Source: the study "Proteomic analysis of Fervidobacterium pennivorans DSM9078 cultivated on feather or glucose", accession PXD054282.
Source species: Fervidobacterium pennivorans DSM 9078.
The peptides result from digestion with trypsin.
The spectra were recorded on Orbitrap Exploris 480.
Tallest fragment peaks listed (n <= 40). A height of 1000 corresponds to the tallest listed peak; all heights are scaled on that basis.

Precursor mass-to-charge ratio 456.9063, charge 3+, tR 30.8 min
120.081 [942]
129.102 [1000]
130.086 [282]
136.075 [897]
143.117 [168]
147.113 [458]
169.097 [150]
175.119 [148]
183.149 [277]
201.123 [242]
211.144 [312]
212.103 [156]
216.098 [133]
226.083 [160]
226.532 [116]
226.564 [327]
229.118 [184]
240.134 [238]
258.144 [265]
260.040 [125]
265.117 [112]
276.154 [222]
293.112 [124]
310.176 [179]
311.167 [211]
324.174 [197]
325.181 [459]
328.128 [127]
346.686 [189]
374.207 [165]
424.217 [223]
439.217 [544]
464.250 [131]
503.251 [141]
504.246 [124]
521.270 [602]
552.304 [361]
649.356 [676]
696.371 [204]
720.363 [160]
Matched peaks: 147.11 y1 +K, 276.15 y2 +E, 439.22 y3 +Y, 552.30 y4 +L, 649.36 y5 +P, 325.18 y5^2+, 229.12 b2 +VE, 720.36 b6, 129.10 y1-18, 130.09 y1-17, 258.14 y2-18, 201.12 a2, 169.10 internal AP, 183.15 internal PL-28, 211.14 internal PL, 265.12 internal EY-28, 293.11 internal EY, 374.21 internal PLY, 503.25 internal PLYE, 136.08 imm(Y)
Peptide matches:
1. VEKEYAPLYEK [0.50]
2. VEKEYAPIYEK [0.50]
Leucine and isoleucine cannot be told apart here.